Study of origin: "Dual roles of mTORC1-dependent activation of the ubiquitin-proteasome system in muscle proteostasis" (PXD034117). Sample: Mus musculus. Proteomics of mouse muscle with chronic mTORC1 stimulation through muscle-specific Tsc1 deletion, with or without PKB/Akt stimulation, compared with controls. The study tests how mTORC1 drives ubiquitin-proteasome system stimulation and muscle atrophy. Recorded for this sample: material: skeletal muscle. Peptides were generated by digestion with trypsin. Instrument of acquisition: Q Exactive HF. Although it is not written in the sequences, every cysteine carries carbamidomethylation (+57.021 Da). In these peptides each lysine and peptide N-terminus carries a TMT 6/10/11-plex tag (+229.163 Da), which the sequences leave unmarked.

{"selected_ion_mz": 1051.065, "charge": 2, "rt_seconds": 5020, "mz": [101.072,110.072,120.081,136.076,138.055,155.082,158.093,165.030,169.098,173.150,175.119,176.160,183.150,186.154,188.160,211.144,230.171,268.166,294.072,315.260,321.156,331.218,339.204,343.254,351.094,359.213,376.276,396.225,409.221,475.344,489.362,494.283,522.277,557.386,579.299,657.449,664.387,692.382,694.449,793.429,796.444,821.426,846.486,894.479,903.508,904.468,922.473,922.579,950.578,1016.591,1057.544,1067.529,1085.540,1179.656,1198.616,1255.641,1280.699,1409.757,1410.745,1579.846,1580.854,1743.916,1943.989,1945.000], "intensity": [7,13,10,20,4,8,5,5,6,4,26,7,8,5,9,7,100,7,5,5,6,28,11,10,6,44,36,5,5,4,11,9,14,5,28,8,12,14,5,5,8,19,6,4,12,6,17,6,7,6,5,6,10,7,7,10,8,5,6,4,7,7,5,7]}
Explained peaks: 175.119 -> y1 +R, 409.221 -> y3 +AY, 846.486 -> y7, 903.508 -> y8 +G, 1016.591 -> y9 +L, 1179.656 -> y10 +Y, 1280.699 -> y11 +T, 1409.757 -> y12 +E, 1579.846 -> y14 +GL, 359.213 -> b1 +E, 522.277 -> b2 +Y, 579.299 -> b3 +G, 692.382 -> b4 +L, 821.426 -> b5 +E, 922.473 -> b6 +T, 1085.540 -> b7 +Y, 1198.616 -> b8 +L, 1255.641 -> b9 +G, 158.093 -> y1-NH3, 321.156 -> y2-NH3, 904.468 -> b6-H2O, 1067.529 -> b7-H2O, 331.218 -> a1, 494.283 -> a2, 664.387 -> a4, 793.429 -> a5, 894.479 -> a6, 1057.544 -> a7, 155.082 -> int. GP, 183.150 -> int. PL-CO, 211.144 -> int. PL, 268.166 -> int. LGP, 339.204 -> int. PLQ, 396.225 -> int. GPLQ, 101.072 -> imm Q, 136.076 -> imm Y, 230.171 -> whole tag, 1580.854 -> y14+i
Peptide call: EYGLETYLGPLQVAYR (prob. 99%)
Cleavages seen: 11 of 15
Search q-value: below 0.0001
From protein: Ribosome-releasing factor 2, mitochondrial (Gfm2, Q8R2Q4)
Residues: 549-564
Residues whose order the peaks leave open: P10-V13, A14-Y15